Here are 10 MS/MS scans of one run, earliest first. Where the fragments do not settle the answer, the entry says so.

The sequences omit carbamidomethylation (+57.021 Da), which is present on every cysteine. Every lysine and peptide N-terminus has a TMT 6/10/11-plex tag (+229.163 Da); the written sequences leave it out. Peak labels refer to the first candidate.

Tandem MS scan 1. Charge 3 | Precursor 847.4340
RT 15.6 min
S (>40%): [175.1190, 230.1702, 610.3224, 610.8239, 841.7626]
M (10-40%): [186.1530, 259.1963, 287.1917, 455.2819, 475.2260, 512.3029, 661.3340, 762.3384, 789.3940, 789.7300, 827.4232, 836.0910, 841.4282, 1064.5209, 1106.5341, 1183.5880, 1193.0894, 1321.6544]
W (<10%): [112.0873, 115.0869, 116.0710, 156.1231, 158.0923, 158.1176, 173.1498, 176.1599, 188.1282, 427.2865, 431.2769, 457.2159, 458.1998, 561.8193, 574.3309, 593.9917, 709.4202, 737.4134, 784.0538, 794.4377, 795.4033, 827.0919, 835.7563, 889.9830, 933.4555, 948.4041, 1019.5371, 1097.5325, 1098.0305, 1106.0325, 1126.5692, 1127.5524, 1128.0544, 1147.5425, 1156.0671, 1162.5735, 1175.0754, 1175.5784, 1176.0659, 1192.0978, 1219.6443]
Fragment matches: no ion series assigned
Proposed sequence: unidentified

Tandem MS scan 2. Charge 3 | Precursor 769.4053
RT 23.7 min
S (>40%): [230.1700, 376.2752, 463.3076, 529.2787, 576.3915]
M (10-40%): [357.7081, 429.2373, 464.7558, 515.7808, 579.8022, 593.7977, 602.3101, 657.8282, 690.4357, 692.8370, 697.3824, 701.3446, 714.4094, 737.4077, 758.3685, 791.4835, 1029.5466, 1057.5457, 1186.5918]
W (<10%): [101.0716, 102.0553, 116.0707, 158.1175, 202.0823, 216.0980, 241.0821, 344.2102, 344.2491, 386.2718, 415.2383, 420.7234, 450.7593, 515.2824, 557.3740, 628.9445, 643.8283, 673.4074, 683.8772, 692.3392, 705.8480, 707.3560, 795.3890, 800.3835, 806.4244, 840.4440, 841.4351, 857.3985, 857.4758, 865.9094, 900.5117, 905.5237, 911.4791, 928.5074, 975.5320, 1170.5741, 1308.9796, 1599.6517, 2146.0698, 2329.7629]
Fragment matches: y1 (376.2752), y2 (463.3076), y3 (576.3915), y4 (690.4357), y5 (791.4835), y6 (905.5237), b1 (386.2718), b4 (714.4094), b4++ (357.7081), b5 (857.4758), b5++ (429.2373), b6 (928.5074), b6++ (464.7558), b7 (1057.5457), b7++ (529.2787), b8 (1186.5918), b8++ (593.7977), b9++ (657.8282), b10++ (701.3446), b11++ (758.3685), b13++ (865.9094), y4-NH3 (673.4074), y7-NH3 (975.5320), b4-NH3 (697.3824), b5-NH3 (840.4440), b5-NH3++ (420.7234), b6-NH3 (911.4791), b10-H2O++ (692.3392), b10-NH3++ (692.8370), b12-NH3++ (800.3835), b13-NH3++ (857.3985), a3 (557.3740), a6 (900.5117), a7 (1029.5466), internal SN (202.0823), internal QS (216.0980), imm Q (101.0716), imm E (102.0553), intact tag (230.1700)
Proposed sequence: RQAEE[Methyl]AEEQSNTNLSK
Chance of being right: 90%
Explained intensity: 79%
Bonds covered: 13 of 15

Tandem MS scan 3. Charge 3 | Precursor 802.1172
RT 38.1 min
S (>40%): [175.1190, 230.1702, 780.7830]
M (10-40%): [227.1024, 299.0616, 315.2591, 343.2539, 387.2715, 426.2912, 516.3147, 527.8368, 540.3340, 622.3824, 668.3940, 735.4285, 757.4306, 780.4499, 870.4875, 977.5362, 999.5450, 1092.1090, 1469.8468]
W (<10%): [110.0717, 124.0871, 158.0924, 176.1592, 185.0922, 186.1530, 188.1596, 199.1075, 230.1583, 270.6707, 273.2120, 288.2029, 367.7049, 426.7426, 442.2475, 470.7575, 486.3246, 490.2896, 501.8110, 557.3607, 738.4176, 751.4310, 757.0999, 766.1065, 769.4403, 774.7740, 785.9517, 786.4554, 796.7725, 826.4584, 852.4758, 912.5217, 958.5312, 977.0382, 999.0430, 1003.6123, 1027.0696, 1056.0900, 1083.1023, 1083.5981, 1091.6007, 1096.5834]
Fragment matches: y1 (175.1190), y2 (288.2029), y3 (387.2715), y4 (516.3147), y6++ (501.8110), y8++ (622.3824), y10 (1469.8468), y10++ (735.4285), y11++ (785.9517), b1 (343.2539), b2 (490.2896), y1-NH3 (158.0924), b2-CH4SO (426.2912), b3-CH4SO (540.3340), b4-CH4SO (668.3940), b5-CH4SO (769.4403), b6-CH4SO (870.4875), b8-CH4SO (1096.5834), a1 (315.2591), p-CH4SO+++ (780.4499), intact tag (230.1702), p-CH4SO+++ isotope (780.7830), y11++ isotope (786.4554)
Proposed sequence: LM[Oxidation]NQTTPEIQKEEVIR selected as M+1
Chance of being right: 99%
Explained intensity: 64%
Bonds covered: 10 of 15

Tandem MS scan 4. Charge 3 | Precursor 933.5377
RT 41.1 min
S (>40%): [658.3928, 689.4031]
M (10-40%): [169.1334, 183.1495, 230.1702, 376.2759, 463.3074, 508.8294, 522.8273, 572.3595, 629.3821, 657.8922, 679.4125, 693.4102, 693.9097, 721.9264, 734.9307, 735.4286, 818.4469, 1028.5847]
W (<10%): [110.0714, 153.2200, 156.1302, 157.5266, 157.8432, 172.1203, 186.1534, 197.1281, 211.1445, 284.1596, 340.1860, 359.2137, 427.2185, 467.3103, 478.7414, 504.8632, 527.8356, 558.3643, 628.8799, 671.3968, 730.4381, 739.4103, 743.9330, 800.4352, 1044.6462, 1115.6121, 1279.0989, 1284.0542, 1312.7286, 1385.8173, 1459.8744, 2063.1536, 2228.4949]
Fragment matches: y1 (376.2759), y2 (463.3074), y4 (689.4031), y5 (818.4469), y7 (1028.5847), y8 (1115.6121), b1 (359.2137), b5 (1044.6462), b5++ (522.8273), b6++ (572.3595), b7++ (629.3821), b8++ (657.8922), b9 (1385.8173), b9++ (693.4102), b10++ (743.9330), y4-H2O (671.3968), y5-H2O (800.4352), b10-H2O++ (734.9307), b10-NH3++ (735.4286), internal PV-CO (169.1334), internal PI-CO (183.1495), internal PV (197.1281), internal PI (211.1445), internal PVS (284.1596), internal PIE (340.1860), internal SPIE (427.2185), intact tag (230.1702), b8++ isotope (658.3928), b9++ isotope (693.9097)
Proposed sequence: EKLSQVNGATPVSPIEPESK selected as M+1
Chance of being right: 99%
Explained intensity: 81%
Bonds covered: 13 of 19

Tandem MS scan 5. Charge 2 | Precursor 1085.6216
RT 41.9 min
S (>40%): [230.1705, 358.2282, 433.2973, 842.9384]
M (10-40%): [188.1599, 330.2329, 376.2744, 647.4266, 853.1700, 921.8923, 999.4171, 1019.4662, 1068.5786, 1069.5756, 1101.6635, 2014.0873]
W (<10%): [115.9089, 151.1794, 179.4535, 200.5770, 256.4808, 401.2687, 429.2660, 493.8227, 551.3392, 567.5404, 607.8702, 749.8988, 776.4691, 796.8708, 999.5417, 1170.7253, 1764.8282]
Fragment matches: y1 (376.2744), y2 (433.2973), y4 (647.4266), y5 (776.4691), y7 (1068.5786), b1 (358.2282), b2 (429.2660), b6 (1101.6635), b6++ (551.3392), a1 (330.2329), a2 (401.2687), intact tag (230.1705), y7 isotope (1069.5756)
Proposed sequence: QASLKDYEETIGK selected as M+1
Chance of being right: 99%
Explained intensity: 59%
Bonds covered: 7 of 12

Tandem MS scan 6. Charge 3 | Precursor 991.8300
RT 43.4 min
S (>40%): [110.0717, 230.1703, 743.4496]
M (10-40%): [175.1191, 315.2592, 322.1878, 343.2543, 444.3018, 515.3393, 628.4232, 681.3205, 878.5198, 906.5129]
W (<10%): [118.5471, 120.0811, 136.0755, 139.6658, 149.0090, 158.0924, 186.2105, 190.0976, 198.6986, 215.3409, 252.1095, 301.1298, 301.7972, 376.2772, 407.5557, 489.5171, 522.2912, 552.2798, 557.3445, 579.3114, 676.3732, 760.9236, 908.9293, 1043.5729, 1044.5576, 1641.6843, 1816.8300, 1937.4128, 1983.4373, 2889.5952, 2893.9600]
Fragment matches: y1 (175.1191), y2 (322.1878), y4 (552.2798), y5 (681.3205), b1 (343.2543), b2 (444.3018), b3 (515.3393), b4 (628.4232), b5 (743.4496), b6 (906.5129), b7 (1043.5729), b7++ (522.2912), b8++ (579.3114), y1-NH3 (158.0924), a1 (315.2592), a6 (878.5198), internal HN (252.1095), internal YH (301.1298), imm H (110.0717), imm F (120.0811), imm Y (136.0755), intact tag (230.1703)
Proposed sequence: LTALDYHNPSGFNCKDETEFR selected as M+1
Chance of being right: 60%
Alternative assignments: LTALDYHNPSGFN[Deamidated]CKDETEFR, probability 40%

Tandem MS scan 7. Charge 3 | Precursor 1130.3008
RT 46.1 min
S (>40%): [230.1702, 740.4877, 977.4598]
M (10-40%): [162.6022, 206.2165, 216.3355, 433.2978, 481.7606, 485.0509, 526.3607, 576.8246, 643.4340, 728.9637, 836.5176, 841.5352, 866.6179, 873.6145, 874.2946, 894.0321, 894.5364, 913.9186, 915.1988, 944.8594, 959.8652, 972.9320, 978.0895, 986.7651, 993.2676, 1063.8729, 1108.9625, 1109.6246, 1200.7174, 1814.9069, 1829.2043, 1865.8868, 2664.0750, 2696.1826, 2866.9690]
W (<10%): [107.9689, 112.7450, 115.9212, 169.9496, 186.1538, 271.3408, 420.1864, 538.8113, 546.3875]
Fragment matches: y2 (433.2978), y3 (546.3875), y4 (643.4340), y5 (740.4877), y6 (841.5352), b8++ (836.5176), b9++ (894.0321), intact tag (230.1702), b9++ isotope (894.5364)
Proposed sequence: LKEIEKQDDM[Oxidation]TSFYNTPPLGK selected as M+2
Chance of being right: 90%
Explained intensity: 37%
Bonds covered: 7 of 20

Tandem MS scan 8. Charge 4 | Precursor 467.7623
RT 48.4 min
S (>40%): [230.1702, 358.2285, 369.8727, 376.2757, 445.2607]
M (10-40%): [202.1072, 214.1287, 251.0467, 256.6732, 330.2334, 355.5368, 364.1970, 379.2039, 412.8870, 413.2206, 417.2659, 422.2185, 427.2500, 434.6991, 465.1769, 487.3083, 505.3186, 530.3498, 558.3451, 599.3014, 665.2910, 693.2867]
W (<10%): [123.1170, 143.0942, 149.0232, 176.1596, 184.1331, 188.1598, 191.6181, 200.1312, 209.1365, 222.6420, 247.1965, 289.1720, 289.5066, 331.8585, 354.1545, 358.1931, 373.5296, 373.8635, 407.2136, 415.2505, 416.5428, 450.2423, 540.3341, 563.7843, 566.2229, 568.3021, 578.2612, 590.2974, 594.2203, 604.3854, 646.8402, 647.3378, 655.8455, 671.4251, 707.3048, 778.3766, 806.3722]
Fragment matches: y1 (376.2757), y2 (505.3186), y3 (604.3854), y7++ (563.7843), y8++ (599.3014), y9++ (655.8455), b1 (358.2285), b2 (445.2607), b3 (558.3451), b4 (671.4251), y2-H2O (487.3083), y5-NH3++ (434.6991), y8-H2O++ (590.2974), y9-H2O++ (646.8402), y9-NH3++ (647.3378), b2-H2O (427.2500), b3-H2O (540.3341), a1 (330.2334), a2 (417.2659), a3 (530.3498), intact tag (230.1702)
Proposed sequence: QSILAIQNEVEK with a potassium ion in place of a proton (+37.956 Da); the site is not settled
Chance of being right: 90%

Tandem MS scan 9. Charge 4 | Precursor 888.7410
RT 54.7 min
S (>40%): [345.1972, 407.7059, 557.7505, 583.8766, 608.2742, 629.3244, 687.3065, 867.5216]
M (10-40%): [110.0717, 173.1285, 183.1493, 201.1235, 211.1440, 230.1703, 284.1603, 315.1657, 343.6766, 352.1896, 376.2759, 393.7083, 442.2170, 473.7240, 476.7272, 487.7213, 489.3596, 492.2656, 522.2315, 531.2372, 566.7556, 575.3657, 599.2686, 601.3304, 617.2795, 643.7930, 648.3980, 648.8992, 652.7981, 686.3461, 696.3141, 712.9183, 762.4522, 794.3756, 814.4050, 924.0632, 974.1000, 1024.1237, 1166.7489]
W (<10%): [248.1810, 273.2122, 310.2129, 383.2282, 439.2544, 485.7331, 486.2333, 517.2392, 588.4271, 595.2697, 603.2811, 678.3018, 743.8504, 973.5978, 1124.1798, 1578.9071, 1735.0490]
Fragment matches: y1 (376.2759), y2 (489.3596), y3 (588.4271), y8 (1166.7489), y8++ (583.8766), y9++ (648.3980), y10++ (712.9183), y11++ (762.4522), y13++ (867.5216), y14++ (924.0632), y15++ (973.5978), y16++ (1024.1237), y18++ (1124.1798), b1 (345.1972), b2 (492.2656), b3 (629.3244), b3++ (315.1657), b4 (686.3461), b4++ (343.6766), b5 (814.4050), b5++ (407.7059), b6++ (487.7213), b7++ (531.2372), b8++ (566.7556), b9++ (617.2795), b10++ (652.7981), b11++ (696.3141), y8-NH3++ (575.3657), b7-H2O++ (522.2315), b8-H2O++ (557.7505), b9-H2O++ (608.2742), b10-H2O++ (643.7930), b11-H2O++ (687.3065), b12-H2O++ (743.8504), b13-H2O++ (794.3756), a3 (601.3304), internal SL-CO (173.1285), internal LP-CO (183.1493), internal SL (201.1235), internal LP (211.1440), internal VLP (310.2129), internal PLVE (439.2544), imm H (110.0717), intact tag (230.1703), y9++ isotope (648.8992), y15++ isotope (974.1000)
Proposed sequence: N[Deamidated]FHGQCSATASLTVLPLVEEPPREVVLK selected as M+1
Chance of being right: 90%
Explained intensity: 85%
Bonds covered: 22 of 27

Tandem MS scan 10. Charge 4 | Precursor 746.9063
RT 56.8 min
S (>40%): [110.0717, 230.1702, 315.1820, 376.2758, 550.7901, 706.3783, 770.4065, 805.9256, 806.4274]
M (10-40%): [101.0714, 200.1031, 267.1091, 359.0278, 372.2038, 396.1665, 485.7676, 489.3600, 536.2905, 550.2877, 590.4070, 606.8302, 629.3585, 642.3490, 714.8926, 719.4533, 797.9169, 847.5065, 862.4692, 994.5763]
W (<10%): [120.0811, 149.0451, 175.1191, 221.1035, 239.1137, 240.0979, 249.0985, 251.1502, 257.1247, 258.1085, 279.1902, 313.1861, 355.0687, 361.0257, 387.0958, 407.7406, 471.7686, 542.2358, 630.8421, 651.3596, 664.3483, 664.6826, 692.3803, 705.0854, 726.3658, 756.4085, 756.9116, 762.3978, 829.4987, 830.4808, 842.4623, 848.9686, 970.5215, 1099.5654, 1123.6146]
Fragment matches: y1 (376.2758), y2 (489.3600), y3 (590.4070), y4 (719.4533), y5 (847.5065), y6 (994.5763), y7 (1123.6146), y8++ (630.8421), b3 (629.3585), b3++ (315.1820), b4++ (372.2038), b5 (842.4623), b6 (970.5215), b6++ (485.7676), b7 (1099.5654), b7++ (550.2877), b8++ (606.8302), b9++ (642.3490), b10++ (706.3783), b11++ (770.4065), b12++ (805.9256), b13++ (862.4692), y5-H2O (829.4987), y5-NH3 (830.4808), b4-NH3 (726.3658), internal AQ (200.1031), internal HE-CO (239.1137), internal QE-H2O (240.0979), internal HE-H2O (249.0985), internal IH (251.1502), internal QQ (257.1247), internal QE (258.1085), internal HE (267.1091), internal LAQ (313.1861), internal HEFQ (542.2358), imm Q (101.0714), imm H (110.0717), imm F (120.0811), intact tag (230.1702), b7++ isotope (550.7901), b12++ isotope (806.4274)
Proposed sequence: RQDNVQELAQQAIHEFQETLK selected as M+1
Chance of being right: 99%
Explained intensity: 85%
Bonds covered: 18 of 20

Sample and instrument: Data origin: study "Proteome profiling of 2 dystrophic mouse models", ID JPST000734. Taxonomy: Mus musculus. Proteome profiling of tibialis anterior muscle from wild-type C57BL/6 mice and two dystrophin-deficient Duchenne muscular dystrophy models (mdx and mdx52) at three ages, with three mice per group. Each age was analysed as one TMT10 set containing all three genotypes, then fractionated by peptide isoelectric focusing. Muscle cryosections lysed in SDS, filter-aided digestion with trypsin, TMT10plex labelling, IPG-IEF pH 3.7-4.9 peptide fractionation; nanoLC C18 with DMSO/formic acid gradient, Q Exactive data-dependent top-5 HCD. Recorded for this sample: strain: C57BL/6 background; material: tibialis anterior muscle; health: mixed: healthy and Duchenne muscular dystrophy models; multiplexed genotypes: wild type, mdx, mdx52 (3 mice each); fraction: IEF fraction 71. The proteins underwent trypsin digestion. The mass spectrometer used was Q Exactive, with HCD as the fragmentation method.